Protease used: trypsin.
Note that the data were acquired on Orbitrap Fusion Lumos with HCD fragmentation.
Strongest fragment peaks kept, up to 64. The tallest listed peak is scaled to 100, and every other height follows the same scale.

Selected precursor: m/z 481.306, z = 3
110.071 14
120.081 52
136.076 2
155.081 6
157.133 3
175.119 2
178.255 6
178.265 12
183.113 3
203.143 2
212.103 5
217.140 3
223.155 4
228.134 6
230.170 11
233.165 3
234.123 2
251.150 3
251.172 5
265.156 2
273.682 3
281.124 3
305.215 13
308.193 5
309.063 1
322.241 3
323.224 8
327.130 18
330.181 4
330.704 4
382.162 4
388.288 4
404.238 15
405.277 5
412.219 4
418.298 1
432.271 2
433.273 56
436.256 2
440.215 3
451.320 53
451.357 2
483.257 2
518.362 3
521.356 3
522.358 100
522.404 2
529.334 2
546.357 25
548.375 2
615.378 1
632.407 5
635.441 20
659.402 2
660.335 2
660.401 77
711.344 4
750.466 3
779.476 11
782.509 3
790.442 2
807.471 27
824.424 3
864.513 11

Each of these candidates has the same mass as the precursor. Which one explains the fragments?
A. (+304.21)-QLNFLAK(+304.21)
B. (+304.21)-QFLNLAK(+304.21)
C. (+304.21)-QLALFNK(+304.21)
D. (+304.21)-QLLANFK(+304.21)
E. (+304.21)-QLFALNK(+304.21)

Which one? A, (+304.21)-QLNFLAK(+304.21). Matched b and y ion counts: 8 for A, 5 for B, 3 for C, 3 for D and 3 for E.

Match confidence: confident
Marked peaks:
- F immonium, 120.081
- internal LN, 228.134
- cleaved tag, 305.215
- a1, 405.277
- b1, 433.273
- y1, 451.320
- a2, 518.362
- y2, 522.358
- b2-NH3, 529.334
- b2, 546.357
- a3, 632.407
- y3, 635.441
- b3, 660.401
- a4, 779.476
- y4, 782.509
- b4-NH3, 790.442
- b4, 807.471